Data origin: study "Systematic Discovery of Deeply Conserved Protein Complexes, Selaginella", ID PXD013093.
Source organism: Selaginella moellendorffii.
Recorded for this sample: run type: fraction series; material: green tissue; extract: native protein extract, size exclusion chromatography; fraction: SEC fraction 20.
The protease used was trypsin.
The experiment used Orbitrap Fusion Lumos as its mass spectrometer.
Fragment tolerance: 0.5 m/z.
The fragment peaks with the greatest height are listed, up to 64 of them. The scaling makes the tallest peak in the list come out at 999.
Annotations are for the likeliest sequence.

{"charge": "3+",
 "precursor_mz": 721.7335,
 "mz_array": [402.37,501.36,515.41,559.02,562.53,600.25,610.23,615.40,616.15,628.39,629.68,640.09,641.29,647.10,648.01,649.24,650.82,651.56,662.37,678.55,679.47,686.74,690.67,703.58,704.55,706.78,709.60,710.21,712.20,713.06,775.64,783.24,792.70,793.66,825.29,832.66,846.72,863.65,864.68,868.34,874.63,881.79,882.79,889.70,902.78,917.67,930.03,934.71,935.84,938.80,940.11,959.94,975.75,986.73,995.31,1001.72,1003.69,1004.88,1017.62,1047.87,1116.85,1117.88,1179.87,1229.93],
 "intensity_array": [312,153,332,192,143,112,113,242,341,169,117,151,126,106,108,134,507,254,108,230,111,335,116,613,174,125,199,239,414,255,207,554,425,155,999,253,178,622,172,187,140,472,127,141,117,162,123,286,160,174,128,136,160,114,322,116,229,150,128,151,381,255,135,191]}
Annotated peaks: 825.29 = y14(2+) or b15(2+) | 863.65 = y7 | 650.82 = b12(2+) | 881.79 = b16(2+) | 792.70 = y6 | 1116.85 = b10 | 686.74 = b13(2+) | 515.41 = b5 or y4 | 995.31 = b18(2+) | 402.37 = y3 | 934.71 = y8 | 1117.88 = b10+i | 678.55 = y5 | 1003.69 = b9 | 775.64 = b7 | 559.02 = b10(2+) | 1229.93 = b11 | 938.80 = b17(2+) | 864.68 = y7+i | 917.67 = y8-NH3 | 935.84 = y8+i | 793.66 = y6+i | 1047.87 = y9 | 1004.88 = b9+i | 679.47 = y5+i
Assignment: VDQATLFDLILAANYLNIR - very strong, 99%
Elemental formula: C99H159N25O29 | Calculated mass: 2162.1736 Da | Taxon: Selaginella moellendorffii | Neutral mass: 2162.179 Da | Residues the ladder does not order: V1-F7, D8-L9, Y15-L16